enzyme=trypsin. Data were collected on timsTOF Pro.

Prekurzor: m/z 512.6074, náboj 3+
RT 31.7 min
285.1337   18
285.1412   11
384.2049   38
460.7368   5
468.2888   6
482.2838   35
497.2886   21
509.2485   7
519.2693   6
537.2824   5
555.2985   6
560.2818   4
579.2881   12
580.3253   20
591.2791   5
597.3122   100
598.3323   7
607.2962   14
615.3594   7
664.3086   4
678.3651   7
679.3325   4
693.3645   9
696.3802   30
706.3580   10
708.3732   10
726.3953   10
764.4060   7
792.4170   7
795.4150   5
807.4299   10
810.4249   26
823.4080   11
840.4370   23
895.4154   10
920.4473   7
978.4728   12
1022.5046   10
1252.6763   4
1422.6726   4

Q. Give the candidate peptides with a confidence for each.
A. FHVITQNVDGLHR
Estimated probability: 99%

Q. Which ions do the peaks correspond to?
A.
ion	m/z
b2	285.1337
b3	384.2049
y8-H2O(2+)	460.7368
y4	482.2838
b4	497.2886
b5-H2O	580.3253
y5	597.3122
b5	598.3323
y6-H2O	678.3651
y6	696.3802
b6	726.3953
y7-H2O	792.4170
y7	810.4249
b7-NH3	823.4080
b7	840.4370
y9-NH3	1022.5046